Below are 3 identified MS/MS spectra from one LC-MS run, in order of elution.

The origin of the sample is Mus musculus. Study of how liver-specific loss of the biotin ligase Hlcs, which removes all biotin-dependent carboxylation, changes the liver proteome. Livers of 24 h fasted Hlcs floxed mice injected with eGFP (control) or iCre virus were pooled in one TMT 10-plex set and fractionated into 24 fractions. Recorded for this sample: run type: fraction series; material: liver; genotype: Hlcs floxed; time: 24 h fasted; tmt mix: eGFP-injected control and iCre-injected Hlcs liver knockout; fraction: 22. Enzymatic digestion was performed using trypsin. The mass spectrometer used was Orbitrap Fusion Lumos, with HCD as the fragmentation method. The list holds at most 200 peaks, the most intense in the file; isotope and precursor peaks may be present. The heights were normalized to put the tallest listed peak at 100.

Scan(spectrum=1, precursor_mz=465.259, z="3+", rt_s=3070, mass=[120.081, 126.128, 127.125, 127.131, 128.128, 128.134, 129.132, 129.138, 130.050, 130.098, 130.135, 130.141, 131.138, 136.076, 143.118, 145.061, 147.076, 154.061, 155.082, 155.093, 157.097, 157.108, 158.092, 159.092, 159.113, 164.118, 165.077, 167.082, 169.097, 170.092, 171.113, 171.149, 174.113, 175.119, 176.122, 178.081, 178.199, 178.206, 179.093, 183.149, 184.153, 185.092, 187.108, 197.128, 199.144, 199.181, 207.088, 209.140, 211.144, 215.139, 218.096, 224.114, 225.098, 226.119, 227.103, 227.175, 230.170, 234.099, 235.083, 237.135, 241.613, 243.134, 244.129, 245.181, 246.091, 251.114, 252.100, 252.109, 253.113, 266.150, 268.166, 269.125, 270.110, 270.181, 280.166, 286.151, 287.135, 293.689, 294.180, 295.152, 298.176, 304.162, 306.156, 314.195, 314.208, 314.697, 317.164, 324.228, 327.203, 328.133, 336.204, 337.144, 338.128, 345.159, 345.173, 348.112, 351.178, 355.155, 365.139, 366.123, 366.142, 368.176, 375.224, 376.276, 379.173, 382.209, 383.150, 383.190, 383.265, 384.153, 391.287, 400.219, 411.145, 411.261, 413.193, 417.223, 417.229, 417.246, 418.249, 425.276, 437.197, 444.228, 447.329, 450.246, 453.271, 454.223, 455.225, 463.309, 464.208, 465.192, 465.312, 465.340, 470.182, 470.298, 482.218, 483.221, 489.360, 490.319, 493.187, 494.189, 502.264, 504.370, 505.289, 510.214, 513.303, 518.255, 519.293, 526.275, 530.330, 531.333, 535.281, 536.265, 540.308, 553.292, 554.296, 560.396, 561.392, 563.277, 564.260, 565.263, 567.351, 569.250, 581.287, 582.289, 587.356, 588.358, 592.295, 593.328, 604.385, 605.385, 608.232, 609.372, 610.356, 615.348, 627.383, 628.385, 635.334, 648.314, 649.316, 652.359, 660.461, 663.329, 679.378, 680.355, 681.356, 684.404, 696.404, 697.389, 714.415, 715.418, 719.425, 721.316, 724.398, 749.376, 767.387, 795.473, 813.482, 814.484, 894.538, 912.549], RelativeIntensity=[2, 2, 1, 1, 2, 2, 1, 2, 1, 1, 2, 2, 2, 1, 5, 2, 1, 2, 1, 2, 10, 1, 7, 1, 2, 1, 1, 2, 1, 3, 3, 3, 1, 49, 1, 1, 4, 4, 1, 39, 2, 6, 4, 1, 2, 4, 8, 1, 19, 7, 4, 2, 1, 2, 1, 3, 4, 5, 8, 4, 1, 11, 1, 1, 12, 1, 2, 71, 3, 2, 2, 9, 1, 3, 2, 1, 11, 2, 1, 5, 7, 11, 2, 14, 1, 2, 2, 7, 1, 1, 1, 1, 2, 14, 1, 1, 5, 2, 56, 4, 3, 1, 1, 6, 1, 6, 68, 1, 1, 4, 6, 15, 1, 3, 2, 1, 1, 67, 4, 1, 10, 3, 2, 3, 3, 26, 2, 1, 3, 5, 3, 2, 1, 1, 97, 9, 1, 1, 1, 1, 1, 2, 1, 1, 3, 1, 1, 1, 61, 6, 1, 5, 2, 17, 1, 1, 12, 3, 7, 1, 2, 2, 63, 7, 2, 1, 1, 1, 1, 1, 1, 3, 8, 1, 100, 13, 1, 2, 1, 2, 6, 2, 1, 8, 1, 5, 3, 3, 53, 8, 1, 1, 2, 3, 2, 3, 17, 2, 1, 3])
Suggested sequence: HNMVVVSPILER [near certain]
Fragment annotation: 175.119 -> y(1) +R; 304.162 -> y(2) +E; 417.246 -> y(3) +L; 530.330 -> y(4) +I; 627.383 -> y(5) +P; 314.195 -> y(5)^2+; 714.415 -> y(6) +S; 813.482 -> y(7) +V; 912.549 -> y(8) +V; 252.109 -> b(2) +HN; 383.150 -> b(3) +M; 482.218 -> b(4) +V; 241.613 -> b(4)^2+; 581.287 -> b(5) +V; 680.355 -> b(6) +V; 767.387 -> b(7) +S; 157.108 -> y(1)-H2O; 158.092 -> y(1)-NH3; 286.151 -> y(2)-H2O; 287.135 -> y(2)-NH3; 400.219 -> y(3)-NH3; 513.303 -> y(4)-NH3; 609.372 -> y(5)-H2O; 610.356 -> y(5)-NH3; 696.404 -> y(6)-H2O; 697.389 -> y(6)-NH3; 795.473 -> y(7)-H2O; 894.538 -> y(8)-H2O; 234.099 -> b(2)-H2O; 235.083 -> b(2)-NH3; 365.139 -> b(3)-H2O; 366.123 -> b(3)-NH3; 563.277 -> b(5)-H2O; 564.260 -> b(5)-NH3; 663.329 -> b(6)-NH3; 749.376 -> b(7)-H2O; 224.114 -> a(2); 355.155 -> a(3); 454.223 -> a(4); 553.292 -> a(5); 652.359 -> a(6); 157.097 -> SP-CO internal; 159.113 -> VS-CO internal; 167.082 -> SP-H2O internal; 169.097 -> VS-H2O internal; 171.149 -> VV-CO internal; 183.149 -> PI-CO internal; 185.092 -> SP internal; 187.108 -> VS internal; 199.144 -> VV internal; 199.181 -> IL-CO internal; 211.144 -> PI internal; 215.139 -> LE-CO internal; 218.096 -> NM-CO internal; 227.175 -> IL internal; 243.134 -> LE internal; 246.091 -> NM internal; 280.166 -> SPI-H2O internal; 298.176 -> SPI internal; 324.228 -> PIL internal; 345.159 -> NMV internal; 411.261 -> SPIL internal; 444.228 -> NMVV internal; 453.271 -> PILE internal; 126.128 -> reporter; 127.125 -> reporter; 127.131 -> reporter; 128.128 -> reporter; 128.134 -> reporter; 129.132 -> reporter; 129.138 -> reporter; 130.135 -> reporter; 130.141 -> reporter; 131.138 -> reporter; 176.122 -> y(1) M+1; 184.153 -> PI-CO internal M+1; 253.113 -> b(2) M+1; 314.697 -> y(5)^2+ M+1; 366.142 -> b(3)-H2O M+1; 384.153 -> b(3) M+1; 418.249 -> y(3) M+1; 455.225 -> a(4) M+1; 483.221 -> b(4) M+1; 531.333 -> y(4) M+1; 554.296 -> a(5) M+1; 565.263 -> b(5)-NH3 M+1; 582.289 -> b(5) M+1; 628.385 -> y(5) M+1; 681.356 -> b(6) M+1; 715.418 -> y(6) M+1; 814.484 -> y(7) M+1

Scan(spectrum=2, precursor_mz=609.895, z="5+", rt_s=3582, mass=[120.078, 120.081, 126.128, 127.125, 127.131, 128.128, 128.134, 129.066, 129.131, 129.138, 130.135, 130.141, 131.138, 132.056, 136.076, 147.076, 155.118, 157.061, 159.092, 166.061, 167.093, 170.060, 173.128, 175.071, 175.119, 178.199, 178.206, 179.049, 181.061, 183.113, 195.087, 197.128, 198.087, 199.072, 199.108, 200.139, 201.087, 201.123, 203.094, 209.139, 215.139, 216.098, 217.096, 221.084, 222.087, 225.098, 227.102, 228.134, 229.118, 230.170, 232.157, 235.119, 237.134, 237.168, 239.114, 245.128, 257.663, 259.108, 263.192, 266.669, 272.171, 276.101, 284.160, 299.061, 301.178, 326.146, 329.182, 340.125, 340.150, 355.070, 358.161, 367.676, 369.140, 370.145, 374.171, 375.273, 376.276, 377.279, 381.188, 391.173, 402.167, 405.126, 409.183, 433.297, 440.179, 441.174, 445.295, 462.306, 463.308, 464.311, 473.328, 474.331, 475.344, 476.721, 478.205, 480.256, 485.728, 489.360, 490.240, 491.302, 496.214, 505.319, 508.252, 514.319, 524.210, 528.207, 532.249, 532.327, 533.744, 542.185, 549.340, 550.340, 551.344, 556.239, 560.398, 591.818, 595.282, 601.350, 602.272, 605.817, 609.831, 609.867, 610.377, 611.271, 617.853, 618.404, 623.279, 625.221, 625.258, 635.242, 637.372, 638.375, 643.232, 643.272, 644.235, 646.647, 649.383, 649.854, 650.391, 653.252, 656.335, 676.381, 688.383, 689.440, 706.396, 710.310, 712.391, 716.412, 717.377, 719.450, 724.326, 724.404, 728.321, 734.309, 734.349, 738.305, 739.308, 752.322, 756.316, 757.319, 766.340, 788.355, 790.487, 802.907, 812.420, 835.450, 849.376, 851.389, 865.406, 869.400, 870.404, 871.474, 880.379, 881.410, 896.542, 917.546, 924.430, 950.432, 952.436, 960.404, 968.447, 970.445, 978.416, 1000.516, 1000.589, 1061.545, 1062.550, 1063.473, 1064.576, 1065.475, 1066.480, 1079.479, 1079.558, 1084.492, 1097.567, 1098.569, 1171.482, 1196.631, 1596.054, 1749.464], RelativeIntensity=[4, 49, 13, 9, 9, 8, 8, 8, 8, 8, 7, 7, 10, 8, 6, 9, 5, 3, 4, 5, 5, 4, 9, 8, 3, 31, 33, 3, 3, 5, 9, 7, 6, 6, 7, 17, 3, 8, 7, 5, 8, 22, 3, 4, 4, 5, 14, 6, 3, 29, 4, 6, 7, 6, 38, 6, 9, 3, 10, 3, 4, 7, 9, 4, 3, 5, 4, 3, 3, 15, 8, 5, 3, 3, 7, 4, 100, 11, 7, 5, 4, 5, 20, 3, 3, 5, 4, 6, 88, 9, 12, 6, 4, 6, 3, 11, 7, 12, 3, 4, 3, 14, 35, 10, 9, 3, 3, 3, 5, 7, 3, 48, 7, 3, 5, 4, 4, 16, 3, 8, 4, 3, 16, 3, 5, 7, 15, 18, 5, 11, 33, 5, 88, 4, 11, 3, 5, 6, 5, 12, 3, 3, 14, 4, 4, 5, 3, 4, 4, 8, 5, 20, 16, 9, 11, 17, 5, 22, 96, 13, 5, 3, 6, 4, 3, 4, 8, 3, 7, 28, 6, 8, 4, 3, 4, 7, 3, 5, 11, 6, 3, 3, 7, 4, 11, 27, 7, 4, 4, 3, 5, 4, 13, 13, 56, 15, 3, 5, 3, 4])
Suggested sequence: THSDSDILTNIEDPSSHVPEFSSSSK(tmt) [near certain]
Fragment annotation: 376.276 -> y(1) +K(tmt); 463.308 -> y(2) +S; 232.157 -> y(2)^2+; 550.340 -> y(3) +S; 637.372 -> y(4) +S; 724.404 -> y(5) +S; 871.474 -> y(6) +F; 1000.516 -> y(7) +E; 1097.567 -> y(8) +P; 1196.631 -> y(9) +V; 802.907 -> y(13)^2+; 239.114 -> b(2) +TH; 326.146 -> b(3) +S; 441.174 -> b(4) +D; 528.207 -> b(5) +S; 643.232 -> b(6) +D; 756.316 -> b(7) +I; 869.400 -> b(8) +L; 970.445 -> b(9) +T; 485.728 -> b(9)^2+; 1084.492 -> b(10) +N; 445.295 -> y(2)-H2O; 532.327 -> y(3)-H2O; 266.669 -> y(3)-H2O^2+; 706.396 -> y(5)-H2O; 1079.558 -> y(8)-H2O; 625.221 -> b(6)-H2O; 738.305 -> b(7)-H2O; 851.389 -> b(8)-H2O; 952.436 -> b(9)-H2O; 476.721 -> b(9)-H2O^2+; 1066.480 -> b(10)-H2O; 533.744 -> b(10)-H2O^2+; 1079.479 -> b(20)-NH3^2+; 728.321 -> a(7); 147.076 -> SS-CO internal; 157.061 -> SS-H2O internal; 175.071 -> SS internal; 197.128 -> VP internal; 198.087 -> TN-H2O internal; 199.108 -> PE-CO internal; 200.139 -> NI-CO internal; 201.123 -> DI-CO internal; 209.139 -> HV-CO internal; 215.139 -> LT internal; 216.098 -> TN internal; 225.098 -> HS internal; 227.102 -> PE internal; 228.134 -> NI internal; 229.118 -> DI internal; 237.134 -> HV internal; 329.182 -> LTN internal; 340.125 -> HSD internal; 340.150 -> IED-H2O internal; 358.161 -> IED internal; 374.171 -> PEF internal; 405.126 -> SDSD internal; 409.183 -> PSSH internal; 508.252 -> PSSHV internal; 120.081 -> imm F; 230.170 -> cleaved tag; 126.128 -> reporter; 127.125 -> reporter; 127.131 -> reporter; 128.128 -> reporter; 128.134 -> reporter; 129.131 -> reporter; 129.138 -> reporter; 130.135 -> reporter; 130.141 -> reporter; 131.138 -> reporter; 377.279 -> y(1) M+1; 464.311 -> y(2) M+1; 551.344 -> y(3) M+1; 638.375 -> y(4) M+1; 644.235 -> b(6) M+1; 739.308 -> b(7)-H2O M+1; 757.319 -> b(7) M+1; 870.404 -> b(8) M+1; 1098.569 -> y(8) M+1

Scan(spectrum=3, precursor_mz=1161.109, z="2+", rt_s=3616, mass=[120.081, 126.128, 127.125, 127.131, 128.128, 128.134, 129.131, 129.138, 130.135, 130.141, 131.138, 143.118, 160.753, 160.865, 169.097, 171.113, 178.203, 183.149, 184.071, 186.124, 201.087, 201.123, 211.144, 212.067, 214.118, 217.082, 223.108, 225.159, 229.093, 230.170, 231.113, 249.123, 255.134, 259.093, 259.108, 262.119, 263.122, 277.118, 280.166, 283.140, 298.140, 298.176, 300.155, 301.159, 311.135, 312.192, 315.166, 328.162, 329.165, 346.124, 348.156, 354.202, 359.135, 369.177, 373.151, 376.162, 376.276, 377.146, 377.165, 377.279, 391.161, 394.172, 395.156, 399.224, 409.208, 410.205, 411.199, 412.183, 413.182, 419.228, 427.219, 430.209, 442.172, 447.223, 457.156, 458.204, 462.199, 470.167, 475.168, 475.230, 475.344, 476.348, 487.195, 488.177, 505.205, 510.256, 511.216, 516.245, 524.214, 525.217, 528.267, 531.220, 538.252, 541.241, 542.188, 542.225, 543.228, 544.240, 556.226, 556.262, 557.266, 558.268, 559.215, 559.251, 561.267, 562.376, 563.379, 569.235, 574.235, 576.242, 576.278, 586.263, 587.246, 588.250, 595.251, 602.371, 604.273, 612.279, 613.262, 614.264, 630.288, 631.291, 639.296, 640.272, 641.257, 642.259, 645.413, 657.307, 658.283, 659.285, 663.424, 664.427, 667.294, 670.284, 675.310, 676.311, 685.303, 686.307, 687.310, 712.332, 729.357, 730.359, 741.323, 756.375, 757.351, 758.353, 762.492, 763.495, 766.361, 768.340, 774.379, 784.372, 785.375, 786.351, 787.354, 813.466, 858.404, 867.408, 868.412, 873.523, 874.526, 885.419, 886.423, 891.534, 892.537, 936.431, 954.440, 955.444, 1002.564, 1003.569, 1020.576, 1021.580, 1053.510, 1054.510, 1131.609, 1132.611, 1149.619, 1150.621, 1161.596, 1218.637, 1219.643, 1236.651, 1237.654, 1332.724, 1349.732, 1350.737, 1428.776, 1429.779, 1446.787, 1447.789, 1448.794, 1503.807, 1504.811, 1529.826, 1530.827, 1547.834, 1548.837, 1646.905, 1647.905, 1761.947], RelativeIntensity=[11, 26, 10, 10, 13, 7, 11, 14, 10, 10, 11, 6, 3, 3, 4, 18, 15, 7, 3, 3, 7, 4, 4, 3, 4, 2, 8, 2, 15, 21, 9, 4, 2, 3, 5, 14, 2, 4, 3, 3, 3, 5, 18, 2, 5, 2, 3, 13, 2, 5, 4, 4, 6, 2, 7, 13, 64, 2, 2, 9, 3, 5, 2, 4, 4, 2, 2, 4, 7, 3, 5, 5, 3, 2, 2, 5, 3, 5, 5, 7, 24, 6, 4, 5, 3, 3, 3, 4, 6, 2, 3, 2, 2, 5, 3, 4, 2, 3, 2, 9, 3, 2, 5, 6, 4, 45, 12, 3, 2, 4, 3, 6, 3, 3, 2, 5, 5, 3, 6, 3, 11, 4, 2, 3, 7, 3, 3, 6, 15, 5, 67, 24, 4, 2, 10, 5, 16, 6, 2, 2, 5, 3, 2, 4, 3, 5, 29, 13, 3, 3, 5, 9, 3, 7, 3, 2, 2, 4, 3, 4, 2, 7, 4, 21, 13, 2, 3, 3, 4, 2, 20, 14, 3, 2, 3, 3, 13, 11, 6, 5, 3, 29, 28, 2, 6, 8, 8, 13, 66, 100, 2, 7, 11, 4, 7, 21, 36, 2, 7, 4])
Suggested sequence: VAEFNNVTPLSEEEVTSVK(tmt) [near certain]
Fragment annotation: 376.276 -> y(1) +K(tmt); 475.344 -> y(2) +V; 562.376 -> y(3) +S; 663.424 -> y(4) +T; 762.492 -> y(5) +V; 891.534 -> y(6) +E; 1020.576 -> y(7) +E; 1149.619 -> y(8) +E; 1236.651 -> y(9) +S; 1349.732 -> y(10) +L; 1446.787 -> y(11) +P; 1547.834 -> y(12) +T; 1646.905 -> y(13) +V; 171.113 -> b(2) +VA; 300.155 -> b(3) +E; 447.223 -> b(4) +F; 561.267 -> b(5) +N; 675.310 -> b(6) +N; 774.379 -> b(7) +V; 645.413 -> y(4)-H2O; 873.523 -> y(6)-H2O; 1002.564 -> y(7)-H2O; 1131.609 -> y(8)-H2O; 1218.637 -> y(9)-H2O; 1428.776 -> y(11)-H2O; 1529.826 -> y(12)-H2O; 544.240 -> b(5)-NH3; 658.283 -> b(6)-NH3; 757.351 -> b(7)-NH3; 858.404 -> b(8)-NH3; 143.118 -> a(2); 419.228 -> a(4); 183.149 -> PL-CO internal; 186.124 -> NV-CO internal; 201.087 -> AE internal; 201.123 -> VT internal; 211.144 -> PL internal; 214.118 -> NV internal; 217.082 -> SE internal; 229.093 -> NN internal; 249.123 -> EF-CO internal; 259.093 -> EE internal; 259.108 -> EF-H2O internal; 262.119 -> FN internal; 277.118 -> EF internal; 280.166 -> VTP-H2O internal; 298.176 -> VTP internal; 312.192 -> TPL internal; 315.166 -> NVT internal; 328.162 -> NNV internal; 346.124 -> SEE internal; 348.156 -> AEF internal; 373.151 -> EFN-H2O internal; 376.162 -> FNN internal; 391.161 -> EFN internal; 399.224 -> TPLS internal; 427.219 -> PLSE internal; 462.199 -> AEFN internal; 475.168 -> SEEE internal; 475.230 -> FNNV internal; 505.205 -> EFNN internal; 556.262 -> PLSEE internal; 685.303 -> PLSEEE internal; 120.081 -> imm F; 230.170 -> cleaved tag; 126.128 -> reporter; 127.125 -> reporter; 127.131 -> reporter; 128.128 -> reporter; 128.134 -> reporter; 129.131 -> reporter; 129.138 -> reporter; 130.135 -> reporter; 130.141 -> reporter; 131.138 -> reporter; 263.122 -> FN internal M+1; 301.159 -> b(3) M+1; 329.165 -> NNV internal M+1; 377.165 -> FNN internal M+1; 377.279 -> y(1) M+1; 476.348 -> y(2) M+1; 557.266 -> PLSEE internal M+1; 563.379 -> y(3) M+1; 659.285 -> b(6)-NH3 M+1; 664.427 -> y(4) M+1; 676.311 -> b(6) M+1; 686.307 -> PLSEEE internal M+1; 687.310 -> PLSEEE internal M+2; 763.495 -> y(5) M+1; 874.526 -> y(6)-H2O M+1; 892.537 -> y(6) M+1; 1003.569 -> y(7)-H2O M+1; 1021.580 -> y(7) M+1; 1132.611 -> y(8)-H2O M+1; 1150.621 -> y(8) M+1; 1219.643 -> y(9)-H2O M+1; 1237.654 -> y(9) M+1; 1350.737 -> y(10) M+1; 1429.779 -> y(11)-H2O M+1; 1447.789 -> y(11) M+1; 1448.794 -> y(11) M+2; 1530.827 -> y(12)-H2O M+1; 1548.837 -> y(12) M+1